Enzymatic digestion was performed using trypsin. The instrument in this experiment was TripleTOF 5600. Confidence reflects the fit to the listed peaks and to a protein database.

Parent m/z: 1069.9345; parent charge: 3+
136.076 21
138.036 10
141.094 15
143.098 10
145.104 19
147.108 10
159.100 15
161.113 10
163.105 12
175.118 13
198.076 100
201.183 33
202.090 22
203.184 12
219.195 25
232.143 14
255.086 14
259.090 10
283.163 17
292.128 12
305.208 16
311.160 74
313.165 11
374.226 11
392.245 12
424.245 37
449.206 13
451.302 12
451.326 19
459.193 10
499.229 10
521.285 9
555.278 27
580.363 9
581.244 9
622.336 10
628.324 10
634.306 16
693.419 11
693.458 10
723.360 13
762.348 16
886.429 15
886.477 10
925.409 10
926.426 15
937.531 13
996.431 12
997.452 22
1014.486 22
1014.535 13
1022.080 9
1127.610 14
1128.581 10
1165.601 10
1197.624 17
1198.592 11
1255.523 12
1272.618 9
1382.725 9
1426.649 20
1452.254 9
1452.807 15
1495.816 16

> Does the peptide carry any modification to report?
Yes. On the peptide: an iTRAQ 8-plex tag on the N-terminus, an iTRAQ 8-plex tag on K12 and an iTRAQ 8-plex tag on K20.

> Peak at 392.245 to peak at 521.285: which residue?
With a residue mass of 129.043, glutamate (E) matches the gap of 129.040.

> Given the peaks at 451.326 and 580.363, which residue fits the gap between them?
The observed gap, 129.037, agrees with the residue mass of glutamate (E), 129.043.

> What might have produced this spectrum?
(itraq8)-SETTYQIALAIK(itraq8)DEVEDLEK(itraq8) - secure

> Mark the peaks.
imm(Y) (136.076); b1 (392.245); y1 (451.326); b2 (521.285); y2 (580.363); b3 (622.336); y3 (693.458); b5 (886.429); y5 (937.531); b6 (1014.486); b13²⁺ (1022.080); b7 (1127.610); b10 (1382.725); b11 (1495.816)

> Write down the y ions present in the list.
y1, y2, y3 and y5.

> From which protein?
5-methyltetrahydropteroyltriglutamate--homocysteine S-methyltransferase (Ahy_B10g106140, A0A444X9V2), residues 629 to 648; the same sequence is also encoded elsewhere (other genes: 3).